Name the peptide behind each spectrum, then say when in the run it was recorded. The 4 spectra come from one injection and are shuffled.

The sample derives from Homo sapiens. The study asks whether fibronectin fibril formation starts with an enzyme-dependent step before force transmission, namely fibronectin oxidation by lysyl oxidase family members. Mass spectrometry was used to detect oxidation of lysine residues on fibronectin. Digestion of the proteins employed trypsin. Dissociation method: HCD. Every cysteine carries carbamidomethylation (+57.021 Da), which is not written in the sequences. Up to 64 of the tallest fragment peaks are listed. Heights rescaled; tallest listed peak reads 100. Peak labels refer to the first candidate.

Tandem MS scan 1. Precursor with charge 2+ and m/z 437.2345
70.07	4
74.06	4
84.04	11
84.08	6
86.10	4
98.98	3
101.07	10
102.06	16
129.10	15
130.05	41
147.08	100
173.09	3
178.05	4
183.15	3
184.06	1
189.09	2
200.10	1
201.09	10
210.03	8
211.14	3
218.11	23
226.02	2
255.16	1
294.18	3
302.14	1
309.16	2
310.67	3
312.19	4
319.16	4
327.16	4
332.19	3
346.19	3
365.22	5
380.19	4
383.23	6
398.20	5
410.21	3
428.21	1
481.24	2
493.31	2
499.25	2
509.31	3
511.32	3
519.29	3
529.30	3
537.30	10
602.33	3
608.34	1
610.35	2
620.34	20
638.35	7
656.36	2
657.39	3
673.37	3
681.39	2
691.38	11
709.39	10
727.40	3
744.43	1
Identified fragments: {"147.08": "y1", "218.11": "y2", "319.16": "y3", "529.30": "y5", "657.39": "y6", "744.43": "y7", "656.36": "b6", "727.40": "b7", "130.05": "y1-NH3", "200.10": "y2-H2O", "201.09": "y2-NH3", "302.14": "y3-NH3", "327.16": "b3-H2O", "537.30": "b5-H2O", "638.35": "b6-H2O", "709.39": "b7-H2O", "102.06": "a1", "189.09": "a2", "173.09": "int(TA)", "183.15": "int(PL-CO)", "211.14": "int(PL)", "294.18": "int(PLT-H2O)", "312.19": "int(PLT)", "383.23": "int(PLTA)", "70.07": "imm(P)", "74.06": "imm(T)", "84.04": "imm(E-H2O)", "84.08": "imm(K-NH3)", "86.10": "imm(L/I)", "101.07": "imm(Q)"}
Sequence: ESKPLTAQ
How sure: very high, 99%
Eluted at 16.8 min

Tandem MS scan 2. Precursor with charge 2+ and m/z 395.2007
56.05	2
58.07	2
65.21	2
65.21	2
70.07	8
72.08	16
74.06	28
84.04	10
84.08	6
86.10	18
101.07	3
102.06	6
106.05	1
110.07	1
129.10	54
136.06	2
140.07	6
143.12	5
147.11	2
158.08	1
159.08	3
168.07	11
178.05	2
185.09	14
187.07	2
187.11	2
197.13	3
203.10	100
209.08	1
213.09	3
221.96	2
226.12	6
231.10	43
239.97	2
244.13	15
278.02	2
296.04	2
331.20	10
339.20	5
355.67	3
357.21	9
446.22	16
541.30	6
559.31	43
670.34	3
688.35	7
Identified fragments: {"106.05": "y1", "203.10": "y2", "331.20": "y3", "446.22": "y4", "559.31": "y5", "688.35": "y6", "231.10": "b2", "185.09": "y2-H2O", "541.30": "y5-H2O", "670.34": "y6-H2O", "213.09": "b2-H2O", "74.06": "a1", "244.13": "int(DK)", "357.21": "int(IDK)", "70.07": "imm(P)", "84.04": "imm(E-H2O)", "84.08": "imm(K-NH3)", "86.10": "imm(L/I)", "102.06": "imm(E)"}
Sequence: TEIDKPS
How sure: very high, 99%
Eluted at 17.2 min

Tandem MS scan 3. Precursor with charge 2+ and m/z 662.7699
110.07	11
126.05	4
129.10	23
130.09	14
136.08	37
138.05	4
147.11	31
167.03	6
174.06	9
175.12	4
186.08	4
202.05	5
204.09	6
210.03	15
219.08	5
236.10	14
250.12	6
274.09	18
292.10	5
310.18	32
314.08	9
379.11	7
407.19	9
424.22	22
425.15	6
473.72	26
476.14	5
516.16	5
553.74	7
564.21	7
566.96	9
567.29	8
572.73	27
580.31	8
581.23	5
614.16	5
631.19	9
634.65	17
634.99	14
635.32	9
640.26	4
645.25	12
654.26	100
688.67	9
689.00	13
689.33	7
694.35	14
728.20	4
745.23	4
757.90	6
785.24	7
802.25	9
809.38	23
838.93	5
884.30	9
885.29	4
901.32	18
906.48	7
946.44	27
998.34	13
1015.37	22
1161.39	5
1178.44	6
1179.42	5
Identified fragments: {"147.11": "y1", "310.18": "y2", "424.22": "y3", "580.31": "y5", "694.35": "y6", "809.38": "y7", "946.44": "y8", "473.72": "y8^2+", "553.74": "y9^2+", "379.11": "b2", "516.16": "b3", "631.19": "b4", "745.23": "b5", "802.25": "b6", "901.32": "b7", "1015.37": "b8", "1178.44": "b9", "129.10": "y1-H2O", "130.09": "y1-NH3", "407.19": "y3-NH3", "884.30": "b7-NH3", "998.34": "b8-NH3", "654.26": "precursor-NH3^2+", "110.07": "imm(H)", "136.08": "imm(Y)"}
Sequence: W[+31.9898]CHDNGVNYK
How sure: high, 90%
Eluted at 20.6 min

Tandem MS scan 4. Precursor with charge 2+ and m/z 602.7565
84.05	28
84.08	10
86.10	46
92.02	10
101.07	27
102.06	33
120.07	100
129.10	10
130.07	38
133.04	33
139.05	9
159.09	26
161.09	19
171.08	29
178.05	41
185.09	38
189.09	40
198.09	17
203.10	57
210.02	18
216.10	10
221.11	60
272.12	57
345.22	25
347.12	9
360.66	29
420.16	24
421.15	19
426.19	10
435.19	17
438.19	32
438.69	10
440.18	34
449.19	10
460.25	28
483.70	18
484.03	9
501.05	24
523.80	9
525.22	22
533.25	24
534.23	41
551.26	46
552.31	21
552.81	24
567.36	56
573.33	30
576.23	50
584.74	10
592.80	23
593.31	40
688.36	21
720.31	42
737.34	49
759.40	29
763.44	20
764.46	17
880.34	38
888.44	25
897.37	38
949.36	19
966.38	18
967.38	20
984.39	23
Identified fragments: {"120.07": "y1", "221.11": "y2", "551.26": "b5", "737.34": "b6", "897.37": "b7", "449.19": "b7^2+", "984.39": "b8", "102.06": "y1-H2O", "203.10": "y2-H2O", "420.16": "b4-H2O", "421.15": "b4-NH3", "533.25": "b5-H2O", "534.23": "b5-NH3", "720.31": "b6-NH3", "360.66": "b6-NH3^2+", "880.34": "b7-NH3", "440.18": "b7-H2O^2+", "966.38": "b8-H2O", "967.38": "b8-NH3", "483.70": "b8-H2O^2+", "101.07": "a1", "216.10": "a2", "161.09": "int(ST-CO)", "171.08": "int(ST-H2O)", "189.09": "int(ST)", "347.12": "int(WC)", "84.05": "imm(Q-NH3)", "86.10": "imm(L/I)", "133.04": "imm(C(cam))", "159.09": "imm(W)"}
Sequence: QDGHLWCSTT
How sure: very high, 99%
Eluted at 28.8 min